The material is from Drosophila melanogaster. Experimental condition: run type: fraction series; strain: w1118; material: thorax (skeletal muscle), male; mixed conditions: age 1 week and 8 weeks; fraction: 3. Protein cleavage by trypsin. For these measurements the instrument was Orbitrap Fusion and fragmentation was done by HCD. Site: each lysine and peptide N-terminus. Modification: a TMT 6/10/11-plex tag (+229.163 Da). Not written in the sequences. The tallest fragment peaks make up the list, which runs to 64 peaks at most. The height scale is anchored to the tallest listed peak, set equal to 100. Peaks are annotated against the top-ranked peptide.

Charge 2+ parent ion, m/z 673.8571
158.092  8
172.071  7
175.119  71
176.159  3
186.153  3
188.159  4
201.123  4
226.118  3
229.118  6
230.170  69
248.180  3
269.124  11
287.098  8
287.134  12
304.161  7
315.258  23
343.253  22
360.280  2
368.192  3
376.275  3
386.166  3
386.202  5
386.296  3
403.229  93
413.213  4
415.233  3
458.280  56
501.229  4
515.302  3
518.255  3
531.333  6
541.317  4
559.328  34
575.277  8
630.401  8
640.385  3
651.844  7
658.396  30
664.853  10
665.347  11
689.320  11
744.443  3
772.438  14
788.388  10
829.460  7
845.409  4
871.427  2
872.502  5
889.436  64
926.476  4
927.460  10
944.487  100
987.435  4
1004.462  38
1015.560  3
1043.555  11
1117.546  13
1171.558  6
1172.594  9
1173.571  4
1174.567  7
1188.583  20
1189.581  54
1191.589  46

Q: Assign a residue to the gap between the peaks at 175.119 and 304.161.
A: The spacing comes out at 129.042. That corresponds to glutamate (E), residue mass 129.043.

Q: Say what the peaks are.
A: 175.12 is y1, 304.16 is y2, 403.23 is y3, 518.26 is y4, 575.28 is y5, 689.32 is y6, 788.39 is y7, 889.44 is y8, 1004.46 is y9, 343.25 is b1, 458.28 is b2, 559.33 is b3, 658.40 is b4, 772.44 is b5, 829.46 is b6, 944.49 is b7, 1043.56 is b8, 1172.59 is b9, 158.09 is y1-NH3, 287.13 is y2-NH3, 386.20 is y3-NH3, 501.23 is y4-NH3, 871.43 is y8-H2O, 987.44 is y9-NH3, 541.32 is b3-H2O, 640.39 is b4-H2O, 926.48 is b7-H2O, 927.46 is b7-NH3, 315.26 is a1, 531.33 is a3, 630.40 is a4, 744.44 is a5, 1015.56 is a8, 664.85 is p-H2O^2, 665.35 is p-NH3^2, 172.07 is internal NG, 201.12 is internal TV, 229.12 is internal VE, 287.10 is internal NGD, 386.17 is internal VNGD, 230.17 is whole tag

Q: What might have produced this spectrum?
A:
1. IDTVNGDVER: almost certain, 99%